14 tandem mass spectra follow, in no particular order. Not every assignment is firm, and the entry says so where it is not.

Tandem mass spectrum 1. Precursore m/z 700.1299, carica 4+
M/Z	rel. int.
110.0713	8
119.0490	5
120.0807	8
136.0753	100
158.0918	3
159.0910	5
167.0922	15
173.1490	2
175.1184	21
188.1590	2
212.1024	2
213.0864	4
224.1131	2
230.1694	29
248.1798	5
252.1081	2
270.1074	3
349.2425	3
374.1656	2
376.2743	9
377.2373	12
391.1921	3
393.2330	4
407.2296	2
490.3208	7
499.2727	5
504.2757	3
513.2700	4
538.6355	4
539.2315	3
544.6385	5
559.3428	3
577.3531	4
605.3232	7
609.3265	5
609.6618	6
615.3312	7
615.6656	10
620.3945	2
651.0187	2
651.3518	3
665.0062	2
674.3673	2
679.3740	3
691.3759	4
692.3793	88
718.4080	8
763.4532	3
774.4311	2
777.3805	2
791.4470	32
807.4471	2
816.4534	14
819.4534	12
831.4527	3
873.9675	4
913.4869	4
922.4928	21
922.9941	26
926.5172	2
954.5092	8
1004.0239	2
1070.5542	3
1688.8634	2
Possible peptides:
#1 [TMT6plex]-FLSDVYPDGFK[TMT6plex]GH[Carbamidomethyl]TLTLSER [75%]
Fragment matches: 175.12 y1 | 391.19 y3 | 504.28 y4 | 605.32 y5 | 718.41 y6 | 819.45 y7 | 1070.55 y9 | 816.45 y12++ | 544.64 y12+++ | 873.97 y13++ | 922.49 y14++ | 615.33 y14+++ | 1004.02 y15++ | 377.24 b1 | 490.32 b2 | 577.35 b3 | 692.38 b4 | 791.45 b5 | 954.51 b6 | 158.09 y1-NH3 | 374.17 y3-NH3 | 807.45 y12-H2O++ | 913.49 y14-H2O++ | 559.34 b3-H2O | 674.37 b4-H2O | 349.24 a1 | 763.45 a5 | 926.52 a6 | 213.09 internal-PD | 224.11 internal-GH[Carbamidomethyl]-CO | 252.11 internal-GH[Carbamidomethyl] | 270.11 internal-PDG | 774.43 internal-PDGFK[TMT6plex] | 831.45 internal-PDGFK[TMT6plex]G | 110.07 immonium H | 120.08 immonium F | 136.08 immonium Y | 230.17 intact tag | 615.67 y14+++ isotope | 922.99 y14++ isotope

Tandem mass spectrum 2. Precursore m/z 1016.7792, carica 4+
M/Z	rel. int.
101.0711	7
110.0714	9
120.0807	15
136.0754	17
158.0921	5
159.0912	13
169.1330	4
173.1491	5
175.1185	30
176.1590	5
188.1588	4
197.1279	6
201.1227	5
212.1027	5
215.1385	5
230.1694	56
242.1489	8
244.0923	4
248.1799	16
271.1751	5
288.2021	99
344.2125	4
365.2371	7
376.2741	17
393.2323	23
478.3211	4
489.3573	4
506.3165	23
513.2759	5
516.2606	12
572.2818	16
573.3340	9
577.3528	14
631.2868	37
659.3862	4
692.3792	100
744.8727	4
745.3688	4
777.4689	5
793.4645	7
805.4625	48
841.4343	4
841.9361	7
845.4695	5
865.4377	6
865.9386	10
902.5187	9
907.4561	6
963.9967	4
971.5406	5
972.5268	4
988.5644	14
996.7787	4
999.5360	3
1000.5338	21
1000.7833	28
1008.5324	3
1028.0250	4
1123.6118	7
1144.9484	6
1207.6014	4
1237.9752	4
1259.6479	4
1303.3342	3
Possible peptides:
#1 [TMT6plex]-NGDDLRQDMLTLQMIQLM[Oxidation]DVLWK[TMT6plex]QEGLDLR isolated at M+2 [35%]
#2 [TMT6plex]-NGDDLRQDMLTLQM[Oxidation]IQLMDVLWK[TMT6plex]QEGLDLR isolated at M+2 [30%]
#3 [TMT6plex]-NGDDLRQDMLTLQMIQ[Deamidated]LM[Oxidation]DVLWK[TMT6plex]QEGLDLR isolated at M+1 [15%]
#4 [TMT6plex]-NGDDLRQDMLTLQ[Deamidated]MIQLM[Oxidation]DVLWK[TMT6plex]QEGLDLR isolated at M+1 [5%]
Fragment matches for the leading candidate: 175.12 y1 | 288.20 y2 | 573.33 y5 | 793.46 y11++ | 344.21 b1 | 516.26 b3 | 631.29 b4 | 572.28 b8++ | 744.87 b11++ | 865.44 b13++ | 158.09 y1-NH3 | 271.18 y2-NH3 | 972.53 y14-NH3++ | 513.28 internal-DLRQ | 101.07 immonium Q | 159.09 immonium W | 230.17 intact tag | 745.37 b11++ isotope | 865.94 b13++ isotope

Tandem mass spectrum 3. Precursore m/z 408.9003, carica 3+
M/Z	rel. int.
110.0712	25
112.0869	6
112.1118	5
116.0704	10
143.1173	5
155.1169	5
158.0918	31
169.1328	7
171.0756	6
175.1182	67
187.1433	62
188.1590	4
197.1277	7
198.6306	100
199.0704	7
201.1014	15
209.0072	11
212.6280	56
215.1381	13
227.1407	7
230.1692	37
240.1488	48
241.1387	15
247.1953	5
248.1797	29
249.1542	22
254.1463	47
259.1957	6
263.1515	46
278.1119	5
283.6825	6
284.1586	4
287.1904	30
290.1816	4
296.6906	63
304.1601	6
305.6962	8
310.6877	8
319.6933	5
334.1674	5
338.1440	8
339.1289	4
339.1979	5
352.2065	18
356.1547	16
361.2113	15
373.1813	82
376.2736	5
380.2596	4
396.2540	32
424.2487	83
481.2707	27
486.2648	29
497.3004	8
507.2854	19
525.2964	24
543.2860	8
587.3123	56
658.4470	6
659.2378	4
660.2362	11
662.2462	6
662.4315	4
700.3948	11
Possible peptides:
#1 [TMT6plex]-GHTLTLS[Dehydrated]ER [90%]
Fragment matches: 175.12 y1 | 304.16 y2 | 373.18 y3 | 486.26 y4 | 587.31 y5 | 700.39 y6 | 287.19 b1 | 424.25 b2 | 212.63 b2++ | 525.30 b3 | 263.15 b3++ | 319.69 b4++ | 158.09 y1-NH3 | 356.15 y3-NH3 | 507.29 b3-H2O | 254.15 b3-H2O++ | 310.69 b4-H2O++ | 361.21 b5-H2O++ | 259.20 a1 | 396.25 a2 | 497.30 a3 | 171.08 internal-S[Dehydrated]E-CO | 187.14 internal-TL-CO | 197.13 internal-TL-H2O | 199.07 internal-S[Dehydrated]E | 215.14 internal-TL | 284.16 internal-TLS[Dehydrated] | 110.07 immonium H | 112.09 immonium R-NH3 | 230.17 intact tag

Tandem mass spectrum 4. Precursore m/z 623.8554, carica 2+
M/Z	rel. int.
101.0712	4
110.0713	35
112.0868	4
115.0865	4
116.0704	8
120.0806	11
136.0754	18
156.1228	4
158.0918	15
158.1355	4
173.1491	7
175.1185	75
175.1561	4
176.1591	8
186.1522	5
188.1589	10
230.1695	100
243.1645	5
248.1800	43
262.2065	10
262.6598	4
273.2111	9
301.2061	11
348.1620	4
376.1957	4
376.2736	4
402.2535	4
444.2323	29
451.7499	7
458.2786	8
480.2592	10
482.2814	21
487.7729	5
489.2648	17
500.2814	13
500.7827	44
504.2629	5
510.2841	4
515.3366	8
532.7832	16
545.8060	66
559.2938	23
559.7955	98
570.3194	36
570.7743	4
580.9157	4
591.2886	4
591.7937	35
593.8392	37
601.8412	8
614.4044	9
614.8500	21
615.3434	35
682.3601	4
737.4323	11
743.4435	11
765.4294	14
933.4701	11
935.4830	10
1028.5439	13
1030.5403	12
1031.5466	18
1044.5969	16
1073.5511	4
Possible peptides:
#1 [TMT6plex]-ATLVEHGIR + a sodium ion in place of a proton (+21.982 Da) (site open) [90%]
Fragment matches: 175.12 y1 | 482.28 y4 | 301.21 b1 | 402.25 b2 | 515.34 b3 | 614.40 b4 | 765.43 b5 | 451.75 b6++ | 480.26 b7++ | 158.09 y1-NH3 | 273.21 a1 | 737.43 a5 | 614.85 precursor-H2O++ | 615.34 precursor-NH3++ | 110.07 immonium H | 112.09 immonium R-NH3 | 230.17 intact tag

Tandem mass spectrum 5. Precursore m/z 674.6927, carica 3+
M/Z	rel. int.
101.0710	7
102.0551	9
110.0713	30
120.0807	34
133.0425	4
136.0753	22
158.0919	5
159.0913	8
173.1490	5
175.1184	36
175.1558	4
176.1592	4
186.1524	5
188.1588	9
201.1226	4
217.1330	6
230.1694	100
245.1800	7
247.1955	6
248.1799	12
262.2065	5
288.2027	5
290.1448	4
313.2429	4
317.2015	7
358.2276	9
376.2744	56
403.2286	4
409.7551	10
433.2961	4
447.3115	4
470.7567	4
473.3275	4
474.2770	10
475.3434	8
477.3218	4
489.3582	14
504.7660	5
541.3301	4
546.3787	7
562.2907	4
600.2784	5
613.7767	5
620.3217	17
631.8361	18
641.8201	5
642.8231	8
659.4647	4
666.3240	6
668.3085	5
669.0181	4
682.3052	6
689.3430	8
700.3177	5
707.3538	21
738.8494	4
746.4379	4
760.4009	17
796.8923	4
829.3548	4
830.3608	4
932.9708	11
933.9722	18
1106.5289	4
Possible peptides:
#1 [TMT6plex]-SLTNDWEEHLAVK[TMT6plex] plus a sodium ion in place of a proton (+21.982 Da), site not determined [90%]
Fragment matches: 376.27 y1 | 475.34 y2 | 546.38 y3 | 659.46 y4 | 474.28 y6++ | 631.84 y8++ | 689.34 y9++ | 796.89 y11++ | 317.20 b1 | 760.40 b5 | 682.31 b9++ | 738.85 b10++ | 669.02 precursor-NH3+++ | 102.06 immonium E | 110.07 immonium H | 159.09 immonium W | 230.17 intact tag

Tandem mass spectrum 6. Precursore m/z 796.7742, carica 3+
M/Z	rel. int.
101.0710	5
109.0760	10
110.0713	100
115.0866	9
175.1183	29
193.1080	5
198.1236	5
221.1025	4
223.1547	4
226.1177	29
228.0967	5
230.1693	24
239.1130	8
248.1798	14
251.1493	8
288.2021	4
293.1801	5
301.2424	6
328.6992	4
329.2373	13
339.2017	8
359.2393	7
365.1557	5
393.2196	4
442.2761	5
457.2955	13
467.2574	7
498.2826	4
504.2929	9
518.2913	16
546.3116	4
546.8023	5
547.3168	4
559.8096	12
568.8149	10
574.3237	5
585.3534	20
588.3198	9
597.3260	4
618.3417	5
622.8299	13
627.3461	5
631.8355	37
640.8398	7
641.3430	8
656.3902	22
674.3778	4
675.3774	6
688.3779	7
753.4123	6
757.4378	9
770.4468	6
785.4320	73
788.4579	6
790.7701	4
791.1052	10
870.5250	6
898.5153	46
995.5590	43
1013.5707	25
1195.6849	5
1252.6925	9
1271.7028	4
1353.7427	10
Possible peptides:
#1 [TMT6plex]-VQQAELHTGS[Dehydrated]LPQIQSTALR [85%]
Fragment matches: 175.12 y1 | 288.20 y2 | 359.24 y3 | 547.32 y5 | 675.38 y6 | 788.46 y7 | 1013.57 y9 | 1195.68 y11 | 1252.69 y12 | 1353.74 y13 | 329.24 b1 | 457.30 b2 | 585.35 b3 | 656.39 b4 | 785.43 b5 | 898.52 b6 | 518.29 b7++ | 568.81 b8++ | 597.33 b9++ | 631.84 b10++ | 688.38 b11++ | 442.28 y4-H2O | 770.45 y7-H2O | 995.56 y9-H2O | 498.28 y9-H2O++ | 618.34 y12-NH3++ | 559.81 b8-H2O++ | 588.32 b9-H2O++ | 622.83 b10-H2O++ | 301.24 a1 | 757.44 a5 | 870.53 a6 | 790.77 precursor-H2O+++ | 791.11 precursor-NH3+++ | 198.12 internal-PQ-CO | 221.10 internal-HT-H2O | 223.15 internal-LH-CO | 226.12 internal-PQ | 228.10 internal-TGS[Dehydrated] | 239.11 internal-HT | 251.15 internal-LH | 339.20 internal-LPQ | 365.16 internal-HTGS[Dehydrated] | 467.26 internal-PQIQ | 101.07 immonium Q | 110.07 immonium H | 230.17 intact tag

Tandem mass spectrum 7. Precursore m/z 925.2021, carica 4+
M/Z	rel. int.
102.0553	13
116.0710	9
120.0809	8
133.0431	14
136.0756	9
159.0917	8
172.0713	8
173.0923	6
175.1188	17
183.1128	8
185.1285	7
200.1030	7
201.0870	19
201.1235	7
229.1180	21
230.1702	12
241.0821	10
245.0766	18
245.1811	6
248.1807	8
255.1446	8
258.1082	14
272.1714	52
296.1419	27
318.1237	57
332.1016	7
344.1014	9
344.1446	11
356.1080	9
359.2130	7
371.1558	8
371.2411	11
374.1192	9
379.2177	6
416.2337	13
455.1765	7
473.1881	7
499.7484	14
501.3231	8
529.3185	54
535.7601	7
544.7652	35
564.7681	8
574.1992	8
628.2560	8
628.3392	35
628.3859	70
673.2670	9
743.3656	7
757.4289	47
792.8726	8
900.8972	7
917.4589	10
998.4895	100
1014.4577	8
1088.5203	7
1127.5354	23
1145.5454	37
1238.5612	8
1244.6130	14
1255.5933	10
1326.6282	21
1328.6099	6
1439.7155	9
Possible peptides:
#1 [TMT6plex]-EGIVEC[Carbamidomethyl]NGGVAEEDEVEVILAQEPSADQEVPR isolated at M+1 [99%]
Fragment matches: 175.12 y1 | 272.17 y2 | 371.24 y3 | 628.34 y5 | 743.37 y6 | 998.49 y9 | 499.75 y9++ | 1127.54 y10 | 1255.59 y11 | 1326.63 y12 | 1439.72 y13 | 792.87 y29++++ | 359.21 b1 | 416.23 b2 | 529.32 b3 | 628.39 b4 | 757.43 b5 | 917.46 b6 | 1088.52 b8 | 1145.55 b9 | 1244.61 b10 | 255.14 y2-NH3 | 1238.56 y11-NH3 | 501.32 a3 | 172.07 internal-NG | 173.09 internal-AE-CO | 185.13 internal-LA | 200.10 internal-AQ | 201.09 internal-AE | 201.12 internal-VE-CO | 229.12 internal-VE | 245.08 internal-ED | 258.11 internal-QE | 332.10 internal-C[Carbamidomethyl]NG | 344.14 internal-DEV | 356.11 internal-EED-H2O | 371.16 internal-PSAD | 374.12 internal-EED | 473.19 internal-EDEV | 628.26 internal-PSADQE | 102.06 immonium E | 133.04 immonium C(cam) | 230.17 intact tag

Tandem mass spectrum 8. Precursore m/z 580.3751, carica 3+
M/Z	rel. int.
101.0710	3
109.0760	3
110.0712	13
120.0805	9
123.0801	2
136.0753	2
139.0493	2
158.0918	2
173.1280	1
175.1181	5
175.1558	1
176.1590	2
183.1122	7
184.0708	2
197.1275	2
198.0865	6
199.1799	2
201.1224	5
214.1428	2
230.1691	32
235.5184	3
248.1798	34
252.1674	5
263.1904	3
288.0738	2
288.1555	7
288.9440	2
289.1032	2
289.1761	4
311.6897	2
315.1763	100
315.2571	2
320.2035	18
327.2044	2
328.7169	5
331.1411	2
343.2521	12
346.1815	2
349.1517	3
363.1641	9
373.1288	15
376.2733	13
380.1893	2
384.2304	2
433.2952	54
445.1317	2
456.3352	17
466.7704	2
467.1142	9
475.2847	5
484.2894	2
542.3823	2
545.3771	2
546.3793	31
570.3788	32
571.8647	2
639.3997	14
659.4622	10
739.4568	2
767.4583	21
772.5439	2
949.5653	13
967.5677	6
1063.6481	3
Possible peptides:
#1 [TMT6plex]-LINS[Dehydrated]QISLLIGK[TMT6plex] [90%]
Fragment matches: 376.27 y1 | 433.30 y2 | 546.38 y3 | 659.46 y4 | 772.54 y5 | 343.25 b1 | 456.34 b2 | 570.38 b3 | 639.40 b4 | 767.46 b5 | 967.57 b7 | 949.57 b7-H2O | 315.26 a1 | 542.38 a3 | 101.07 immonium Q | 230.17 intact tag

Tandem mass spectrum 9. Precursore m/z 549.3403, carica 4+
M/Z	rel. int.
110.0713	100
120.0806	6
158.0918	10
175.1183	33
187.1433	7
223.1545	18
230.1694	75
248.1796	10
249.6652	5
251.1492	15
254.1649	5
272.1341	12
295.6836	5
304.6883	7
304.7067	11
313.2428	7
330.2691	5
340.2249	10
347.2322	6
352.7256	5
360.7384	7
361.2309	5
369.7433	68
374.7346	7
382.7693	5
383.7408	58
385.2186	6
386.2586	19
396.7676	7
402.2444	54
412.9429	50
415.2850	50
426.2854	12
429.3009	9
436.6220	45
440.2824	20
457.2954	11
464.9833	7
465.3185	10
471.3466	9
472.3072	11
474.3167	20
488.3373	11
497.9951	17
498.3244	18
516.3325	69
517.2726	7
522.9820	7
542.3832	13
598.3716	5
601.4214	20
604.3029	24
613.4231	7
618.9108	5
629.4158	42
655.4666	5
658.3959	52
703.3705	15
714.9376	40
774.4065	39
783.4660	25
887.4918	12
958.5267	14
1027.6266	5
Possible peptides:
#1 GK[TMT6plex]TLHIK[TMT6plex]ALAVSDLNR [99%]
Fragment matches: 175.12 y1 | 402.24 y3 | 517.27 y4 | 604.30 y5 | 703.37 y6 | 774.41 y7 | 887.49 y8 | 958.53 y9 | 658.40 y10++ | 714.94 y11++ | 783.47 y12++ | 415.29 b2 | 516.33 b3 | 629.42 b4 | 383.74 b5++ | 440.28 b6++ | 618.91 b7++ | 412.94 b7+++ | 436.62 b8+++ | 474.32 b9+++ | 498.00 b10+++ | 598.37 b13+++ | 158.09 y1-NH3 | 272.13 y2-NH3 | 385.22 y3-NH3 | 498.32 b3-H2O | 249.67 b3-H2O++ | 374.73 b5-H2O++ | 488.34 a3 | 601.42 a4 | 223.15 internal-LH-CO | 251.15 internal-LH | 429.30 internal-K[TMT6plex]A | 471.35 internal-IK[TMT6plex] | 542.38 internal-IK[TMT6plex]A | 613.42 internal-K[TMT6plex]ALA | 655.47 internal-IK[TMT6plex]AL | 110.07 immonium H | 230.17 intact tag

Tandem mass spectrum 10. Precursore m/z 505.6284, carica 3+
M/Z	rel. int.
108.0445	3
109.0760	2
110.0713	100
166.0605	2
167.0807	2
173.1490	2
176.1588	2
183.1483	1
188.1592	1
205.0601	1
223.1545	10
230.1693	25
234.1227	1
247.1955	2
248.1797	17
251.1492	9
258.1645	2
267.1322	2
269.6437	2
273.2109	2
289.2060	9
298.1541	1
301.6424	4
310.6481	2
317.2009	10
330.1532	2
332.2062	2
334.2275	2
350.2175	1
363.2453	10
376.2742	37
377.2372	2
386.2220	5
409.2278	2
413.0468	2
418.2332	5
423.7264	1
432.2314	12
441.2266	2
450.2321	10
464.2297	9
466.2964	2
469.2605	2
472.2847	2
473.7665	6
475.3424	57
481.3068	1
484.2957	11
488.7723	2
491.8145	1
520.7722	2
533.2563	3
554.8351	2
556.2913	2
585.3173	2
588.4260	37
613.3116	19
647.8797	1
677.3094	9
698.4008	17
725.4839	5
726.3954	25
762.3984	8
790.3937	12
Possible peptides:
#1 [TMT6plex]-SS[Dehydrated]M[Oxidation]SGLHLVK[TMT6plex] [85%]
Fragment matches: 376.27 y1 | 475.34 y2 | 588.43 y3 | 725.48 y4 | 363.25 y4++ | 491.81 y7++ | 317.20 b1 | 386.22 b2 | 533.26 b3 | 677.31 b5 | 790.39 b6 | 464.23 b7++ | 520.77 b8++ | 469.26 b3-CH4SO | 556.29 b4-CH4SO | 613.31 b5-CH4SO | 726.40 b6-CH4SO | 289.21 a1 | 762.40 a6 | 484.30 precursor-CH4SO+++ | 223.15 internal-LH-CO | 251.15 internal-LH | 350.22 internal-HLV | 110.07 immonium H | 230.17 intact tag

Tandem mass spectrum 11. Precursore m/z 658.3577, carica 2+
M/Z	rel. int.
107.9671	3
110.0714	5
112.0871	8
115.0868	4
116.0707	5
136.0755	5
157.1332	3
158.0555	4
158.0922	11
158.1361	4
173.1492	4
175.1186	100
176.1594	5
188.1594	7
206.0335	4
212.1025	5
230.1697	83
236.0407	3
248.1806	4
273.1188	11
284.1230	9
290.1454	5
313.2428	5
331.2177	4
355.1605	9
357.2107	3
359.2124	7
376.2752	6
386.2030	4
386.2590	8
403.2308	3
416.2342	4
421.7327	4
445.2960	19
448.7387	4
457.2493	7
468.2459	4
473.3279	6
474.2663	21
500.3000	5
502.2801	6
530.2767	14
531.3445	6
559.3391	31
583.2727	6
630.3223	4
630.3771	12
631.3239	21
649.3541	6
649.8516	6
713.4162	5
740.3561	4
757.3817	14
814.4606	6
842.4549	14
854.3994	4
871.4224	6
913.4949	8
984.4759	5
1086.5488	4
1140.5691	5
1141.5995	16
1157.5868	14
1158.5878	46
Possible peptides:
#1 SK[TMT6plex]NPGEALDR [99%]
Fragment matches: 175.12 y1 | 290.15 y2 | 403.23 y3 | 474.27 y4 | 757.38 y7 | 871.42 y8 | 445.30 b2 | 559.34 b3 | 713.42 b5 | 357.21 b5++ | 842.45 b6 | 421.73 b6++ | 913.49 b7 | 457.25 b7++ | 1141.60 b9 | 158.09 y1-NH3 | 273.12 y2-NH3 | 386.20 y3-NH3 | 740.36 y7-NH3 | 854.40 y8-NH3 | 448.74 b7-NH3++ | 531.34 a3 | 814.46 a6 | 649.35 precursor-H2O++ | 649.85 precursor-NH3++ | 212.10 internal-NP | 284.12 internal-PGE | 355.16 internal-PGEA | 468.25 internal-PGEAL | 583.27 internal-PGEALD | 112.09 immonium R-NH3 | 230.17 intact tag

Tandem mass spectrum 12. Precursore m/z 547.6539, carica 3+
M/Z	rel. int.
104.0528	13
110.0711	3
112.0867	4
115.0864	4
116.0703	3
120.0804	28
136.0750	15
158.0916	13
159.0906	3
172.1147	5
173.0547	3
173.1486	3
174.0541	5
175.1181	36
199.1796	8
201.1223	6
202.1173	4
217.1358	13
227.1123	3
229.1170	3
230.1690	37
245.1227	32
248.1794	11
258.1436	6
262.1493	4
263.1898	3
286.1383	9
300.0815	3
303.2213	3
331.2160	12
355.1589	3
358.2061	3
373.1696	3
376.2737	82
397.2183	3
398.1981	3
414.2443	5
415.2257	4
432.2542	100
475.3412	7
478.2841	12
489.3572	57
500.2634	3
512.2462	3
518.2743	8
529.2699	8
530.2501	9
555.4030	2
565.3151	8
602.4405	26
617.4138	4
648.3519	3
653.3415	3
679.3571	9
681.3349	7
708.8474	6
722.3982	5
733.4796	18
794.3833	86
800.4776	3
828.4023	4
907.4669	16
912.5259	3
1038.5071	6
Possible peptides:
#1 [TMT6plex]-TFSNDIMLLK[TMT6plex] isolated at M+1 [99%]
Fragment matches: 376.27 y1 | 489.36 y2 | 602.44 y3 | 733.48 y4 | 331.22 b1 | 478.28 b2 | 565.32 b3 | 679.36 b4 | 794.38 b5 | 907.47 b6 | 1038.51 b7 | 303.22 a1 | 201.12 internal-DI-CO | 229.12 internal-DI | 104.05 immonium M | 120.08 immonium F | 230.17 intact tag

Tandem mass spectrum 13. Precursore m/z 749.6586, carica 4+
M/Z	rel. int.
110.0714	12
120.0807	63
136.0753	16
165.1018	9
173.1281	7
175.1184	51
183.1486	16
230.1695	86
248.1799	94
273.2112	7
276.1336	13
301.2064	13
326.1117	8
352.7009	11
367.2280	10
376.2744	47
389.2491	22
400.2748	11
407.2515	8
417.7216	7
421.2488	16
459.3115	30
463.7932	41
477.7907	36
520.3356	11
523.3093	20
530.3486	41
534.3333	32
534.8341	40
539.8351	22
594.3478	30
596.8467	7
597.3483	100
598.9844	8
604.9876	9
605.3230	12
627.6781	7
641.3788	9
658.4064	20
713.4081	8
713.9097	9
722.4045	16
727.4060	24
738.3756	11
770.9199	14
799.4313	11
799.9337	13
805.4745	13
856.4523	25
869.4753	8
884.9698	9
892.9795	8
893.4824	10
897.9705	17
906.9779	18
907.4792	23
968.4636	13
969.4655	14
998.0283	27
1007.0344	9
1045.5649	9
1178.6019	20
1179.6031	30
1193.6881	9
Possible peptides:
#1 [TMT6plex]-AVTGYK[TMT6plex]DPYSGNTISLFQAM[Oxidation]K[TMT6plex] isolated at M+1 [99%]
Fragment matches: 376.27 y1 | 523.31 y2 | 594.35 y3 | 722.40 y4 | 869.48 y5 | 301.21 b1 | 400.27 b2 | 539.84 b6++ | 1193.69 b7 | 597.35 b7++ | 727.41 b9++ | 770.92 b10++ | 799.43 b11++ | 856.45 b12++ | 906.98 b13++ | 1007.03 b15++ | 459.31 y2-CH4SO | 530.35 y3-CH4SO | 658.41 y4-CH4SO | 805.47 y5-CH4SO | 897.97 b13-H2O++ | 998.03 b15-H2O++ | 273.21 a1 | 120.08 immonium F | 136.08 immonium Y | 230.17 intact tag | 799.93 b11++ isotope | 907.48 b13++ isotope

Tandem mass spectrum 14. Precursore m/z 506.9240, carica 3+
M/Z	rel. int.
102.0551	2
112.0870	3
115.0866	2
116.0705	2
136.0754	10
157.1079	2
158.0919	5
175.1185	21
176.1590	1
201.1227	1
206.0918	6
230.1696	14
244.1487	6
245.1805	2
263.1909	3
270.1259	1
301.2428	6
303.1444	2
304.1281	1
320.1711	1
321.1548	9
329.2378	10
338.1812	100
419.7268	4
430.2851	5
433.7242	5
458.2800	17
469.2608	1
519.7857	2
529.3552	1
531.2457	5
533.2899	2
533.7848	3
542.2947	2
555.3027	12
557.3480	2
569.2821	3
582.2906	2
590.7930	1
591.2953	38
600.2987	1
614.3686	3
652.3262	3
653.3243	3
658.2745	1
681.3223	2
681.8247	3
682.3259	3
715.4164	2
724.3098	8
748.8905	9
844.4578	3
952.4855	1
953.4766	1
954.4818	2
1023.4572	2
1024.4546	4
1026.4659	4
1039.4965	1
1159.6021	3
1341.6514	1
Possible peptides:
#1 [TMT6plex]-VEVGTEVTDYR, carrying a sodium ion in place of a proton (+21.982 Da) at an undetermined site [90%]
Fragment matches: 175.12 y1 | 338.18 y2 | 653.32 y5 | 531.25 y9++ | 329.24 b1 | 458.28 b2 | 557.35 b3 | 614.37 b4 | 715.42 b5 | 157.11 y1-H2O | 158.09 y1-NH3 | 320.17 y2-H2O | 321.15 y2-NH3 | 301.24 a1 | 430.29 a2 | 529.36 a3 | 201.12 internal-VT | 102.06 immonium E | 112.09 immonium R-NH3 | 136.08 immonium Y | 230.17 intact tag

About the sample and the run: The origin of the sample is Mus musculus. Affinity purification of biotin-tagged PI3K p110δ from primary mouse CD4+ T cells, compared with control purifications from BirA-only mice, identifies the p110δ interactome. Purifications from unstimulated and TCR-stimulated cells were compared, and the interactome of naïve CD4+ T cells was compared with that of IL-2-expanded T cell blasts. Three independent experiments were TMT10plex-labelled and pooled. Sample details: material: CD4+ T cell blasts; extract: streptavidin affinity purification; mixed: p110δ-AviTag vs control pull-down, unstimulated vs TCR-stimulated. Proteolysis was carried out with trypsin. The spectra come from Q Exactive Plus, and fragmentation was by HCD.